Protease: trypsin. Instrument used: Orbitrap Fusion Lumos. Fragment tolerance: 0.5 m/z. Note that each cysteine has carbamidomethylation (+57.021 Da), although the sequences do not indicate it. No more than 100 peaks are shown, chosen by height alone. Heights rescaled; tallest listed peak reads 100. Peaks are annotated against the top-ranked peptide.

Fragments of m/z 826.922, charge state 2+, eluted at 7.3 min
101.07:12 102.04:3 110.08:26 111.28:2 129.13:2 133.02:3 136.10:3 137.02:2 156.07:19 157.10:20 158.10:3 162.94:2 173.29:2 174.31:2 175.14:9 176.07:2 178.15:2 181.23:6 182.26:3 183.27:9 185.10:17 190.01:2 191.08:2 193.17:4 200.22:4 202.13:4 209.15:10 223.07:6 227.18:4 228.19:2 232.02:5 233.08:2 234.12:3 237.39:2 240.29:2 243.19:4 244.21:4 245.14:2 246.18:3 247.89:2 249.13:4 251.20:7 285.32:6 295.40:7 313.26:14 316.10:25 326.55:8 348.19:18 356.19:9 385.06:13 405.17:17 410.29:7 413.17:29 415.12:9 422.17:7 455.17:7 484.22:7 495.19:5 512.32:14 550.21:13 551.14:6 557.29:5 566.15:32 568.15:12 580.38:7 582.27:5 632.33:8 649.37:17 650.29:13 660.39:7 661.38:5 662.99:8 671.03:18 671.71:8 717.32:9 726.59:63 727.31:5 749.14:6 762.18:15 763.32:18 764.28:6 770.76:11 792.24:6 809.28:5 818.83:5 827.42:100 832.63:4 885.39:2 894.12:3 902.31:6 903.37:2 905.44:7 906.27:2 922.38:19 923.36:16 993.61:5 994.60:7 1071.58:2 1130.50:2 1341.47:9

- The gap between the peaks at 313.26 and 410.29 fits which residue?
  The residue matching the gap of 97.03 is proline (P), residue mass 97.05.

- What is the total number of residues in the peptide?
  Peptide length = 14 residues.

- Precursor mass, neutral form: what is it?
  1651.829 Da, where the mass equals 2 times (m/z − 1.00728).

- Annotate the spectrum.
  * 566.15 = y9²⁺
* 110.08 = imm. H
* 157.10 = a2 or y1-H2O
* 922.38 = y7
* 671.03 = y11²⁺
* 649.37 = y5
* 405.17 = y3-NH3
* 185.10 = b2
* 762.18 = y6
* 313.26 = b3
* 550.21 = y4
* 175.14 = y1
* 632.33 = a6 or y5-NH3
* 410.29 = b4
* 905.44 = y7-NH3
* 422.17 = y3
* 660.39 = b6
* 285.32 = a3
* 551.14 = y4 13C
* 495.19 = a5
* 993.61 = y8
* 244.21 = y2-H2O
* 906.27 = y7-NH3 13C
* 1130.50 = y9

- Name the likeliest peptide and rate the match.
  LAQPLHACLVQCSR (confidence 99%)

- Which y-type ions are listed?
  y1, y3, y4, y5, y6, y7, y8, y9 and y11.

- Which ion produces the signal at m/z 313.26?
  mz=313.26; ion=b3; description=the first 3 residues (LAQ), charge 1+

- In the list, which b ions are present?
  b2, b3, b4 and b6.

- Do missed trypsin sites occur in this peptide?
  Missed cleavages: none.